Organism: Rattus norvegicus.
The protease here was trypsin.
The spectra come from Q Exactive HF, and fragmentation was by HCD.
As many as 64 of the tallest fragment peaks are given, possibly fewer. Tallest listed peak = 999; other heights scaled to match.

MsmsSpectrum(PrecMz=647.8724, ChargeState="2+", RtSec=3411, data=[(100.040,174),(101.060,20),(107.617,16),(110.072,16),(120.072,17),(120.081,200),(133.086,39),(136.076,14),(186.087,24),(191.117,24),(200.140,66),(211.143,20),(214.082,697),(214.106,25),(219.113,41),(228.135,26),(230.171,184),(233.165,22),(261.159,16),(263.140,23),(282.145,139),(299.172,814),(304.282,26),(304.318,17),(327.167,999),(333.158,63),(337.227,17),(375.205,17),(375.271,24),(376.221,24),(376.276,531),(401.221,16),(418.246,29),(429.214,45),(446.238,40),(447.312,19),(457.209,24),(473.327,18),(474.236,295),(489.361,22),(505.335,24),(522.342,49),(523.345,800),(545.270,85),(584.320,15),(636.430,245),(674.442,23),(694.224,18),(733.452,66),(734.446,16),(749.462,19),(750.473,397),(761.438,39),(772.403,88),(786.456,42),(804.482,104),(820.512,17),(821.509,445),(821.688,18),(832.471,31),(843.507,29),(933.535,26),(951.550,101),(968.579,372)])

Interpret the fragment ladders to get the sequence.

The neutral mass is 1293.730 Da for the 2+ precursor at m/z 647.8724.

The y ladder begins at 19.018 (water plus a proton) and is read from the C-terminus:
y1 376.276: +357.258 = K(+229.16)
y2 523.345: +147.069 = F
y3 636.430: +113.085 = L/I
y4 750.473: +114.043 = N
y5 821.509: +71.036 = A
y6 968.579: +147.070 = F
Mass difference, last y ion to MH+: 326.16 = an unassigned stretch

Here is the b series, read from the N-terminus and starting from a proton (1.007):
b1 100.040: +99.033 = G with the terminal +42.01
b2 214.082: +114.042 = N
b3 327.167: +113.085 = L/I
b4 474.236: +147.069 = F
b5 545.270: +71.034 = A
b7 772.403: +227.133 = a gap that may be A + R, or L/I + N, or Q + V (this step gives no order)
Between the last b ion and the whole peptide (MH+ - H2O): 504.32 = a gap that may be F + K(+229.16) (this step gives no order)

For the matched peptide, (+42.01)-GNIFANLFK(+229.16), the calculated mass is 1293.728 Da. The masses do not tell L from I, so that choice is not read from the ladders.

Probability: 0.99
Fragment annotation: 100.040 is b1, 120.081 is imm F, 186.087 is a2, 191.117 is internal-FA-CO, 200.140 is internal-NI-CO, 214.082 is b2, 219.113 is internal-FA, 228.135 is internal-NI, 230.171 is tag ion, 233.165 is internal-IF-CO, 261.159 is internal-IF, 299.172 is a3, 327.167 is b3, 333.158 is internal-FAN, 375.205 is internal-NIF, 376.276 is y1, 446.238 is a4, 457.209 is b4-NH3, 474.236 is b4, 505.335 is y2-H2O, 523.345 is y2, 545.270 is b5, 636.430 is y3, 733.452 is y4-NH3, 750.473 is y4, 772.403 is b7, 804.482 is y5-NH3, 821.509 is y5, 951.550 is y6-NH3, 968.579 is y6